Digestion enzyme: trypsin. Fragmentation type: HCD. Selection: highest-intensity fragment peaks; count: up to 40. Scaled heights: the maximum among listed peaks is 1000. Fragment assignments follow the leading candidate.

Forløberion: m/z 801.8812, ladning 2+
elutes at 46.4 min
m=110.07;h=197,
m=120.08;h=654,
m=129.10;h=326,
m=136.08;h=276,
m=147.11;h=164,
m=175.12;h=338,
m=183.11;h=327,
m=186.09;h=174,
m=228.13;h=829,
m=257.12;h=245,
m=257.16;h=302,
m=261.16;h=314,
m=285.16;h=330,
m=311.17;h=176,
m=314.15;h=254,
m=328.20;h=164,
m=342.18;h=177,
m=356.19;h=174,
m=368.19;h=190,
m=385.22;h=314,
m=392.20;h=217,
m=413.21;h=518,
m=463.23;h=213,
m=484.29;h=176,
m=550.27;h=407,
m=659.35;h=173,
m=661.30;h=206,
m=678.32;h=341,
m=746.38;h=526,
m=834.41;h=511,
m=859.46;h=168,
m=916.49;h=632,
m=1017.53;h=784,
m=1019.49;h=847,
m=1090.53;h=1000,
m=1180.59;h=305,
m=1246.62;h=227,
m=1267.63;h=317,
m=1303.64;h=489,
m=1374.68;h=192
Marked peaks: y1 at 175.12, y6 at 659.35, y7 at 746.38, y8 at 859.46, y9 at 916.49, y10 at 1017.53, y11 at 1180.59, y12 at 1267.63, immonium F at 120.08, immonium Y at 136.08
Putative peptide: GMFSYTGLSAAQVDR [99%]
Calculated monoisotopic mass: 1601.7508 Da
Matched intensity: 29%
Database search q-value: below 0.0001
Neutral mass: 1601.748 Da
Order taken from the database: G1-F3, A10-D14